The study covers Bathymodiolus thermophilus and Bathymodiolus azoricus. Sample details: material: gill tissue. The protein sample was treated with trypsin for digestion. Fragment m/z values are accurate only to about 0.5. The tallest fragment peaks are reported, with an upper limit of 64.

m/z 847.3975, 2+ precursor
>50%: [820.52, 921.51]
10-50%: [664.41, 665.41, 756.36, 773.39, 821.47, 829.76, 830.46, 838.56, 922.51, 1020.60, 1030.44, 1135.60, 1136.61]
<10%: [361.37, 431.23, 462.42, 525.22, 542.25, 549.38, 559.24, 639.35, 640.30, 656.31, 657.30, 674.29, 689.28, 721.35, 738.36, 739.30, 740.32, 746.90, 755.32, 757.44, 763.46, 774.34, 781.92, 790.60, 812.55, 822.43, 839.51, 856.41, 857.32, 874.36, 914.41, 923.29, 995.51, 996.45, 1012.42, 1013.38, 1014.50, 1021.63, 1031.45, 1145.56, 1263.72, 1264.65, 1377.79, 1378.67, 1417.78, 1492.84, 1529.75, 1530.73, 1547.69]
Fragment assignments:
361.37 y(3)
431.23 b(4)
462.42 y(4)
542.25 b(5)-NH3
549.38 y(5)
559.24 b(5)
656.31 b(6)-H2O
657.30 b(6)-NH3
664.41 y(6)
665.41 y(6) isotope
674.29 b(6)
746.90 y(14)^2
755.32 b(7)-H2O
756.36 b(7)-NH3
757.44 b(7)-NH3 isotope
763.46 y(7)
773.39 b(7)
774.34 b(7) isotope
790.60 y(15)^2
820.52 y(8)
821.47 y(8) isotope
838.56 p-H2O^2
856.41 b(8)-H2O
857.32 b(8)-NH3
874.36 b(8)
914.41 b(9)-NH3
921.51 y(9)
922.51 y(9) isotope
1012.42 b(10)-H2O
1013.38 b(10)-NH3
1014.50 b(10)-NH3 isotope
1020.60 y(10)
1021.63 y(10) isotope
1030.44 b(10)
1031.45 b(10) isotope
1135.60 y(11)
1136.61 y(11) isotope
1145.56 b(11)
1263.72 y(12)
1264.65 y(12) isotope
1377.79 y(13)
1378.67 y(13) isotope
1492.84 y(14)
1529.75 b(15)-H2O
1530.73 b(15)-NH3
1547.69 b(15)
Best candidate: NSDNQDVTGVDSTTIK
Reliability: 0.99
PTMs: none
Chemical formula: C67H112N20O31
Share of listed intensity explained: 87%
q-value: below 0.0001
Observed mass: 1692.780 Da